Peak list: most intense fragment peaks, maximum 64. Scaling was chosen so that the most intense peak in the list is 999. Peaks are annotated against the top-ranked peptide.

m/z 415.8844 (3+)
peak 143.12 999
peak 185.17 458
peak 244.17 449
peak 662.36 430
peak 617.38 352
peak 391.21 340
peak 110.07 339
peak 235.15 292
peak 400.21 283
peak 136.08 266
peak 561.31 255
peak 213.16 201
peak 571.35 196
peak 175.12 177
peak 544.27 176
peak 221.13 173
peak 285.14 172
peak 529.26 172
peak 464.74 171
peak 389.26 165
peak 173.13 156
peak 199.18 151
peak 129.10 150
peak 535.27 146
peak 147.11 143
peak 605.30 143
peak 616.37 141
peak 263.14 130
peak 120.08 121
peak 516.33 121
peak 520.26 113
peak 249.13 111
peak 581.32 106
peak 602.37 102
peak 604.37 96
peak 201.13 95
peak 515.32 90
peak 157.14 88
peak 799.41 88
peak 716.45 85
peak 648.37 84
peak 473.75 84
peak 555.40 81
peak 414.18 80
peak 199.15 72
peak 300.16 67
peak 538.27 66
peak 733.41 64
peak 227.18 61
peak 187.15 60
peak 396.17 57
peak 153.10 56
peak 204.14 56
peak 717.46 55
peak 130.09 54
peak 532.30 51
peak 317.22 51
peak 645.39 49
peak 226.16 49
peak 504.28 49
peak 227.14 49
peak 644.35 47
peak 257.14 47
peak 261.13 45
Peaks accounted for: y1 +R 175.12, y3 +TL 389.26, y4 +D 504.28, y5 +G 561.31, y6 +T 662.36, y7 +H 799.41, y7²⁺ 400.21, y8²⁺ +F 473.75, y9²⁺ +E 538.27, b2 +[+57.0215]-IE 300.16, y6-H2O 644.35, y7-H2O²⁺ 391.21, y8-H2O²⁺ 464.74, y9-H2O²⁺ 529.26, a1 143.12, internal FH-CO 257.14, internal FH 285.14, internal EFH-H2O 396.17, internal EFH 414.18, immonium H 110.07, immonium F 120.08
Possible sequences: {"[+57.0215]-IEFHTGDTLR": "favoured"}
Precursor neutral mass: 1244.631 Da

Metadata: Sample details: material: bacterial cells; medium: meat simulation medium; time: exponential growth phase. The proteins had been digested by trypsin. These are HCD spectra acquired on Q Exactive HF-X.